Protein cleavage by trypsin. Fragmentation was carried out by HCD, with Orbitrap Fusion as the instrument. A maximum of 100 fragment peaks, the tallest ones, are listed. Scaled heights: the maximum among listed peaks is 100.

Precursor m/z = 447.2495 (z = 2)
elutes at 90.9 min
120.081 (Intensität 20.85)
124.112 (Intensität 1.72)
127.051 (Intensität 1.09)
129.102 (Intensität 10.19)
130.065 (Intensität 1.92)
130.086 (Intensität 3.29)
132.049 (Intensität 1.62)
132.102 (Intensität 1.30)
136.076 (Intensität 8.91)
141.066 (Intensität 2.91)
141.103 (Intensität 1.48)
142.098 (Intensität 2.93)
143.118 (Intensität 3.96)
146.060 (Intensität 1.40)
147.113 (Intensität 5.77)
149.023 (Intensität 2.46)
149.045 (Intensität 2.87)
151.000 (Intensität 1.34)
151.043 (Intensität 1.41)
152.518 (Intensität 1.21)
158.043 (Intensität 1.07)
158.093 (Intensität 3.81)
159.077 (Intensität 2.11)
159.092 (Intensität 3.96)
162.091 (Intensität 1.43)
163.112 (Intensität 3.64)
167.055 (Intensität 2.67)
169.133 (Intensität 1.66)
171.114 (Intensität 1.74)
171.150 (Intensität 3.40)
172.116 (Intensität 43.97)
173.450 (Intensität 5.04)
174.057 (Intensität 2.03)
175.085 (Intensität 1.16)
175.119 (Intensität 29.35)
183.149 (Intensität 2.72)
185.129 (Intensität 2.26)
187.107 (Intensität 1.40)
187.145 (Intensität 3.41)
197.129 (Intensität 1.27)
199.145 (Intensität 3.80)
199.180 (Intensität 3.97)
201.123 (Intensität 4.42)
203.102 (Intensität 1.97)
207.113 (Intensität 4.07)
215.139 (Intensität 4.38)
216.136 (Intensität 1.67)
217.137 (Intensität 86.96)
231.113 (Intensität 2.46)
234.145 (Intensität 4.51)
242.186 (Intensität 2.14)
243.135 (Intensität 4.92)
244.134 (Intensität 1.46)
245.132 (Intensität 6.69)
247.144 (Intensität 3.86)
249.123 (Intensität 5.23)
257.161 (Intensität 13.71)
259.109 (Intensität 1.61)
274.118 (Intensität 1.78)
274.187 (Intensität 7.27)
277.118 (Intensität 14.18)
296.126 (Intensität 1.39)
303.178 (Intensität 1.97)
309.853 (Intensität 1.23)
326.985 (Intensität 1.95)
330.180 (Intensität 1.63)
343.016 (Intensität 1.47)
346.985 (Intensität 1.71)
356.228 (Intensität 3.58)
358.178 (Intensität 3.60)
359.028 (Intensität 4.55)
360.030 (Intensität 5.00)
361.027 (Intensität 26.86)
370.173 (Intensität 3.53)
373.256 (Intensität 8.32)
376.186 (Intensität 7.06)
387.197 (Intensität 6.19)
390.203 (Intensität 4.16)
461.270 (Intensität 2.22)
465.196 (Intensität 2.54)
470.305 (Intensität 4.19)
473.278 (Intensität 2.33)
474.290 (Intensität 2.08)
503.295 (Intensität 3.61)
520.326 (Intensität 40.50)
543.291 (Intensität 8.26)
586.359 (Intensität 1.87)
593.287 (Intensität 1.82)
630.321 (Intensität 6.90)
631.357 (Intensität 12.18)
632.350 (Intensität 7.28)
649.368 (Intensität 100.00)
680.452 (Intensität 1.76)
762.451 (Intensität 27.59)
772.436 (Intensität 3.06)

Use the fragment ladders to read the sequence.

The precursor, m/z 447.2495 with charge state 2+, has neutral mass 892.484 Da.

In the y series, reading runs from the C-terminus and begins at water plus a proton (19.018):
y1 175.119: +156.101 = R
y2 274.187: +99.068 = V
y3 373.256: +99.069 = V
y4 520.326: +147.070 = F
y5 649.368: +129.042 = E
y6 762.451: +113.083 = L/I
Step from the final y ion to the whole peptide (MH+): 131.04 = M

It matches MIEFVVR, which is 892.484 Da by calculation. Telling L from I takes more than these masses.

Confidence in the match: near certain
Fragment matches:
| m/z | ion |
|---|---|
| 649.368 | y5+ |
| 217.137 | a2+ |
| 520.326 | y4+ |
| 175.119 | y1+ |
| 762.451 | y6+ |
| 120.081 | immonium F |
| 277.118 | internal EF |
| 257.161 | y2-NH3+ |
| 631.357 | y5-H2O+ |
| 373.256 | y3+ |
| 274.187 | y2+ |
| 376.186 | internal EFV |
| 245.132 | b2+ |
| 249.123 | internal EF-CO |
| 243.135 | internal IE |
| 215.139 | internal IE-CO |
| 390.203 | internal IEF |
| 247.144 | internal FV |
| 158.093 | y1-NH3+ |
| 199.145 | internal VV |
| 503.295 | y4-NH3+ |
| 358.178 | internal EFV-H2O |
| 356.228 | y3-NH3+ |
| 171.150 | internal VV-CO |
| 259.109 | internal EF-H2O |